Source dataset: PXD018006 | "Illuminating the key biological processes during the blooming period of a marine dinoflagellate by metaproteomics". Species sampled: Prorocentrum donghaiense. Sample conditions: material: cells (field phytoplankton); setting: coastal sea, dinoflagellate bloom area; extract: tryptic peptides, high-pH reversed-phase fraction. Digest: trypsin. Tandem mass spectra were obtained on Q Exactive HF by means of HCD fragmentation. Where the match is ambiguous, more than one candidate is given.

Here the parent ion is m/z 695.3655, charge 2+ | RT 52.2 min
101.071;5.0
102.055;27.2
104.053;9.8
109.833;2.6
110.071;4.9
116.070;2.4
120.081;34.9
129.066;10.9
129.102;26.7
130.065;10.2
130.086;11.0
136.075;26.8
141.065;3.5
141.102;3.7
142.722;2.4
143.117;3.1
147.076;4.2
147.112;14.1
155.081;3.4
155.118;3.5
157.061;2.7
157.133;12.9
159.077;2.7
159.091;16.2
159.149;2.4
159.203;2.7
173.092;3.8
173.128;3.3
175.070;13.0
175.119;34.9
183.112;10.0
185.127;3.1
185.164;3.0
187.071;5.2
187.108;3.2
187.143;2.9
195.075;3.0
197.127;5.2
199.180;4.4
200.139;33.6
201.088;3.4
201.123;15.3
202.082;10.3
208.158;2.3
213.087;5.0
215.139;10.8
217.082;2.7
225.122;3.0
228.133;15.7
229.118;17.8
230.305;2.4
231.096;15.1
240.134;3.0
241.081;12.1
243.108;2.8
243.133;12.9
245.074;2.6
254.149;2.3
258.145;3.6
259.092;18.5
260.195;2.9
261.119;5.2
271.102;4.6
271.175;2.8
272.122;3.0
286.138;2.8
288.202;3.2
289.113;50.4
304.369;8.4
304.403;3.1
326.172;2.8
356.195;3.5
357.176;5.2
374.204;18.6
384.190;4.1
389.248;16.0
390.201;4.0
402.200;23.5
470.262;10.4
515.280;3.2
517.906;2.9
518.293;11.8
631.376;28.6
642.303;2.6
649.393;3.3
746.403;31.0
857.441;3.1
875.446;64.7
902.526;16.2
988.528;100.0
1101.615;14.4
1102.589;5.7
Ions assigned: [(175.12, "y1"), (288.20, "y2"), (389.25, "y3"), (518.29, "y4"), (631.38, "y5"), (746.40, "y6"), (875.45, "y7"), (988.53, "y8"), (1101.62, "y9"), (175.07, "b2"), (289.11, "b3"), (402.20, "b4"), (515.28, "b5"), (271.18, "y2-NH3"), (857.44, "y7-H2O"), (157.06, "b2-H2O"), (271.10, "b3-H2O"), (384.19, "b4-H2O"), (147.08, "a2"), (261.12, "a3"), (374.20, "a4"), (187.14, "internal-TL-CO"), (197.13, "internal-TL-H2O"), (200.14, "internal-NI-CO"), (201.12, "internal-DI-CO"), (202.08, "internal-SN"), (213.09, "internal-ET-H2O"), (215.14, "internal-TL"), (217.08, "internal-ED-CO"), (225.12, "internal-LE-H2O"), (228.13, "internal-NI"), (229.12, "internal-DI"), (231.10, "internal-ET"), (243.13, "internal-LE"), (245.07, "internal-ED"), (470.26, "internal-NILE"), (102.06, "imm E")]
Top candidate: SSNILEDIETLR, 99%
PTMs: none
Matched intensity: 63%
Bond coverage: 10 of 11
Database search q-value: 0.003
Protein: Coatomer subunit delta (PCOR1329_LOCUS25487, A0ABN9S0V0)
Protein positions: 72-83